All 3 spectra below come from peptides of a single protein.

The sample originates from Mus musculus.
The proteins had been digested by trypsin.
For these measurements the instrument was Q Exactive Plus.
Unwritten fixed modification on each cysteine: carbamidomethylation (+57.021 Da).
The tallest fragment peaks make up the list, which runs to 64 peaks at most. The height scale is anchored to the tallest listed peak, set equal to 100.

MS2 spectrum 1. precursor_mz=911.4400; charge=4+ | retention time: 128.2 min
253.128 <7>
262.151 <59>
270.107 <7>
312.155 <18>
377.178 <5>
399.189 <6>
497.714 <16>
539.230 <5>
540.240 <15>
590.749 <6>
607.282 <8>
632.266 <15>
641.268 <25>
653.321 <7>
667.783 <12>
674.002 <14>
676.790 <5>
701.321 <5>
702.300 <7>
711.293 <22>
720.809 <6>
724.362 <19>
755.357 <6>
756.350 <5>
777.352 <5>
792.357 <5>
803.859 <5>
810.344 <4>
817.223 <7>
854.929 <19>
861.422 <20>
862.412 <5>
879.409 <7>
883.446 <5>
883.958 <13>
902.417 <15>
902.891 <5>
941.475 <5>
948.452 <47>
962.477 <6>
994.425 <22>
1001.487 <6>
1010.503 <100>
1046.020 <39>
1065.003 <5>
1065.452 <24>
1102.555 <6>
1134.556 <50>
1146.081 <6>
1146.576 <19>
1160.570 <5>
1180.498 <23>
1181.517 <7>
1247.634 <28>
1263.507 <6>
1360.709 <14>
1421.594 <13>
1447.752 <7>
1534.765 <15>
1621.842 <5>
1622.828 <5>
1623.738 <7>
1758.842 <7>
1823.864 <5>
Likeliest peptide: ADSPHVSGNEADTASLAPVDSSSSLLSVSHALYDSR
Conf.: 90%
Annotation: y2 at 262.151; y3 at 377.178; y4 at 540.240; y5 at 653.321; y6 at 724.362; y7 at 861.422; y8 at 948.452; y10 at 1134.556; y11 at 1247.634; y12 at 1360.709; y13 at 1447.752; y14 at 1534.765; y16^2+ at 854.929; y17 at 1823.864; y19^2+ at 1010.503; y19^3+ at 674.002; y20^2+ at 1046.020; y21^2+ at 1102.555; y22^2+ at 1146.081; b6 at 607.282; b10 at 994.425; b10^2+ at 497.714; b11 at 1065.452; b12 at 1180.498; b12^2+ at 590.749; b13^2+ at 641.268; b14^2+ at 676.790; b17 at 1623.738; y19-18^2+ at 1001.487; b13-18 at 1263.507; b13-18^2+ at 632.266; b14-18^2+ at 667.783; b15-18 at 1421.594; b15-18^2+ at 711.293; b17-17^2+ at 803.859; int PVD at 312.155; int PVDS at 399.189

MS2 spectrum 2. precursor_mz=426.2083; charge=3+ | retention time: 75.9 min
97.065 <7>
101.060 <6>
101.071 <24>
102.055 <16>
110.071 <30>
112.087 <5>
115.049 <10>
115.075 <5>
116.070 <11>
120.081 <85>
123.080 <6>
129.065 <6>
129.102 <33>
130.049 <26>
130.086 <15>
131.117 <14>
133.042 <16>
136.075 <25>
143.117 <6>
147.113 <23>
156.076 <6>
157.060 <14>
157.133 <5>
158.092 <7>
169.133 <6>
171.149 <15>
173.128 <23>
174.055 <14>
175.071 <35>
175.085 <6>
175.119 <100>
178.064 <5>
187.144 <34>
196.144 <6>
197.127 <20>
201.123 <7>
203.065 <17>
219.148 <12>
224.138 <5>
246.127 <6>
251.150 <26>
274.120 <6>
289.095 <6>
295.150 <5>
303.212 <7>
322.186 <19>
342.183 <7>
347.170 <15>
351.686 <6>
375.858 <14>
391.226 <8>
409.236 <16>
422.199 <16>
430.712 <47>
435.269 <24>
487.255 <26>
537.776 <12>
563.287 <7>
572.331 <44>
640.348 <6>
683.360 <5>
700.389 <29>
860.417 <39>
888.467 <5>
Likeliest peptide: DSTLCQHLFR
Conf.: 99%
Annotation: y1 at 175.119; y2 at 322.186; y3 at 435.269; y4 at 572.331; y5 at 700.389; y6 at 860.417; y6^2+ at 430.712; y7^2+ at 487.255; y8^2+ at 537.776; b2 at 203.065; y1-17 at 158.092; y5-17 at 683.360; y5-17^2+ at 342.183; y6-17^2+ at 422.199; a2 at 175.071; int LC-28 at 246.127; int HL at 251.150; int LC at 274.120; int CQ at 289.095; immonium Q at 101.071; immonium H at 110.071; immonium R-17 at 112.087; immonium F at 120.081; immonium C(cam) at 133.042

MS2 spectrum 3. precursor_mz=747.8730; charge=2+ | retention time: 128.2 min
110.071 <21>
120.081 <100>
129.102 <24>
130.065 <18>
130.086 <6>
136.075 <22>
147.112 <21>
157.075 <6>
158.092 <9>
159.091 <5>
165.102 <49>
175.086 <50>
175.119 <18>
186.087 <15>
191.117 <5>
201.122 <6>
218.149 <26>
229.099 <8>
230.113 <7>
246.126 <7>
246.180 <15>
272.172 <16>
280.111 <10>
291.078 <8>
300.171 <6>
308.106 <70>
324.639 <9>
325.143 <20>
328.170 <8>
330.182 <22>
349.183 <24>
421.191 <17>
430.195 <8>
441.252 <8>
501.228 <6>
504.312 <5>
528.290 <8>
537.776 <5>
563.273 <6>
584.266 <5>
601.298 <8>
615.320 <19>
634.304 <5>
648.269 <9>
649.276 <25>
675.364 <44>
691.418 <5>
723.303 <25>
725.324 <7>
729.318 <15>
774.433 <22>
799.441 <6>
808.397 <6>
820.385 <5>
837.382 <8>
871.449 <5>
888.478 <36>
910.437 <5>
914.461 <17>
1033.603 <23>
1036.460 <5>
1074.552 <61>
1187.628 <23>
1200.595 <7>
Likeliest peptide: FCLWNVSNEVVK
Conf.: 99%
Annotation: y1 at 147.112; y2 at 246.180; y6 at 675.364; y7 at 774.433; y8 at 888.478; y9 at 1074.552; y9^2+ at 537.776; y10 at 1187.628; b2 at 308.106; b3 at 421.191; b6 at 820.385; y1-18 at 129.102; y1-17 at 130.086; y8-17 at 871.449; a2 at 280.111; int LW at 300.171; int VSNE at 430.195; immonium F at 120.081; immonium W at 159.091

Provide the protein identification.
GATOR2 complex protein WDR24 (Wdr24, Q8CFJ9).

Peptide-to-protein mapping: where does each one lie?
DSTLCQHLFR (320-329), ADSPHVSGNEADTASLAPVDSSSSLLSVSHALYDSR (592-627), FCLWNVSNEVVK (687-698).

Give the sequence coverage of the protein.
58 of 790 amino acid residues (7%).